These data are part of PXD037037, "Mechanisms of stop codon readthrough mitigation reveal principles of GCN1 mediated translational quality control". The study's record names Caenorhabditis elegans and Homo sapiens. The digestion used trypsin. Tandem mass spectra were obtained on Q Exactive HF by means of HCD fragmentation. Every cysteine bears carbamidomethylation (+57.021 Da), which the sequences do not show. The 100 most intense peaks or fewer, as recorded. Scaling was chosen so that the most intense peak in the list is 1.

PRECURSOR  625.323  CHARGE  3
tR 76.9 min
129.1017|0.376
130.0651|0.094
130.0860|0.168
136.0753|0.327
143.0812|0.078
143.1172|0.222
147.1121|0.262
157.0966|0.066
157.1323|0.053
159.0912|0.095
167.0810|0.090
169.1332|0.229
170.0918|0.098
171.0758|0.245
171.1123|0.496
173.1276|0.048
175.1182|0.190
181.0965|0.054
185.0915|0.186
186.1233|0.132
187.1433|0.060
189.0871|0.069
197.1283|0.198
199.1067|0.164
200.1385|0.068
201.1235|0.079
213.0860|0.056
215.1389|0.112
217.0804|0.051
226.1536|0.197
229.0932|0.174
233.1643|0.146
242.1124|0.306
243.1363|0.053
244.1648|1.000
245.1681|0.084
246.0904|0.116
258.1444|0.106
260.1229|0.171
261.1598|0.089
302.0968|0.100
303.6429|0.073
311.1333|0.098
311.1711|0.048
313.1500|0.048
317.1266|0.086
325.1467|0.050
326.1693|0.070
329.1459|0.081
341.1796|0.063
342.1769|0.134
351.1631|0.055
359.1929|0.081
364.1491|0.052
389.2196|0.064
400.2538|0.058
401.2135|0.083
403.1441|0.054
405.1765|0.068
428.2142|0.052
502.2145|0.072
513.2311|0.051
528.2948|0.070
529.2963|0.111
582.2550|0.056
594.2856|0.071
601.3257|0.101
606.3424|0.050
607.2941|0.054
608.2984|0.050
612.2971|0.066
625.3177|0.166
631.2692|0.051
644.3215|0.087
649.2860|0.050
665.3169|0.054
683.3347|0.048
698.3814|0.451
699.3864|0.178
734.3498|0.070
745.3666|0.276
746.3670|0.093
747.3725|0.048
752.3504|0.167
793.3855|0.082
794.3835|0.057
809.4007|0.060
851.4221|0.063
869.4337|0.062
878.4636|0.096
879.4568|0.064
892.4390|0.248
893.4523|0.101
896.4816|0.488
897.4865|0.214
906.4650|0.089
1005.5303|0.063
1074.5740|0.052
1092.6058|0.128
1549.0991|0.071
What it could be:
- VASPSPSGSVLFTDEGVPK - 99%
Theoretical neutral mass: 1872.9469 Da; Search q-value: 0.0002; From protein: Isoform 2 of NADH dehydrogenase [ubiquinone] flavoprotein 3, mitochondrial (NDUFV3, P56181-2); Taxon: Homo sapiens; Residues the ladder does not order: V1-A2, P4-G8, S9-V10, G16-V17
Ion assignments: 129.1017 = y1-H2O, 130.0860 = y1-NH3, 143.1172 = a2, 147.1121 = y1, 171.1123 = b2, 226.1536 = y2-H2O, 242.1124 = PSG internal, 244.1648 = y2, 245.1681 = y2+i, 258.1444 = b3, 302.0968 = DEG internal, 329.1459 = SPSG internal, 364.1491 = FTD internal, 400.2538 = y4, 403.1441 = TDEG internal, 428.2142 = PSGSV internal, 513.2311 = PSPSGS internal, 529.2963 = y5, 625.3177 = parent(3+), 644.3215 = y6, 665.3169 = b8-H2O, 683.3347 = b8, 745.3666 = y7, 746.3670 = y7+i, 747.3725 = y7+2i, 752.3504 = b9-H2O, 851.4221 = b10-H2O, 869.4337 = b10, 892.4390 = y8, 1005.5303 = y9